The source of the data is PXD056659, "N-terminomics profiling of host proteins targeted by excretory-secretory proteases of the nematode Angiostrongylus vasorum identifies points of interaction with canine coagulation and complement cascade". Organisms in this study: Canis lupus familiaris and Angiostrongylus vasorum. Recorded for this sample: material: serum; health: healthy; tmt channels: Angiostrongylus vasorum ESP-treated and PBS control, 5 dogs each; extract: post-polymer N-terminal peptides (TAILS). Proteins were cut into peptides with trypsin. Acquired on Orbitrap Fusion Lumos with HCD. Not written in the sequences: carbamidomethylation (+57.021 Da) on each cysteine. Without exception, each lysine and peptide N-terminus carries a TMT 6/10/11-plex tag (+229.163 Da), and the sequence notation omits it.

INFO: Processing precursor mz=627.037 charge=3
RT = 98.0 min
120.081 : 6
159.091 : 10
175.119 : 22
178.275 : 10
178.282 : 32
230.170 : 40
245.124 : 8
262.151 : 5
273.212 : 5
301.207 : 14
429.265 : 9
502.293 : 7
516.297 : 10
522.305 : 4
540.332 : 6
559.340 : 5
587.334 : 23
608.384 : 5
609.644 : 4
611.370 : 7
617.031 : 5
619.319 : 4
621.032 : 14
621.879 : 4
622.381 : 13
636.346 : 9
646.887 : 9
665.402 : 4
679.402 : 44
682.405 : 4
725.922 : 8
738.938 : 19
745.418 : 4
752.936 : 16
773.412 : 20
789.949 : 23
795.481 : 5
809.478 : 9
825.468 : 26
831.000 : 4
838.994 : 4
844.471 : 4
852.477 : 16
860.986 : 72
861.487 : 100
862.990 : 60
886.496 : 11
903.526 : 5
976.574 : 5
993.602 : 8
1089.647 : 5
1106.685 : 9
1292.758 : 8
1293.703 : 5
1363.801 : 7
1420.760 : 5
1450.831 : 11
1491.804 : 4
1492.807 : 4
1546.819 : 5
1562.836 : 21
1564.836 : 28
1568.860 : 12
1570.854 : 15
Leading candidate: AQSAWLKNFLSR
P(correct): 0.99
Other candidates: n/a
Calculated mass: 1878.0881 Da
Share of listed intensity explained: 44%
Cleavages seen: 11 of 11
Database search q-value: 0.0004
Observed mass: 1878.089 Da
Termini: one end was not made by the enzyme
Stretches of unproven order: none
Fragment ions: 120.081 is Imm-F; 159.091 is Imm-W; 175.119 is y(1); 230.170 is intact tag; 245.124 is y(2)-NH3; 262.151 is y(2); 273.212 is a(1); 301.207 is b(1); 429.265 is b(2); 516.297 is b(3); 522.305 is y(4); 559.340 is a(4); 587.334 is b(4); 619.319 is y(5)-NH3; 621.032 is parent-H2O^3+; 622.381 is b(7)^2+; 636.346 is y(5); 646.887 is y(8)^2+; 679.402 is b(8)^2+; 682.405 is y(9)^2+; 725.922 is y(10)^2+; 745.418 is a(5); 752.936 is b(9)^2+; 773.412 is b(5); 789.949 is y(11)^2+; 809.478 is b(10)^2+; 886.496 is b(6); 976.574 is y(6)-NH3; 993.602 is y(6); 1106.685 is y(7); 1292.758 is y(8); 1363.801 is y(9); 1450.831 is y(10)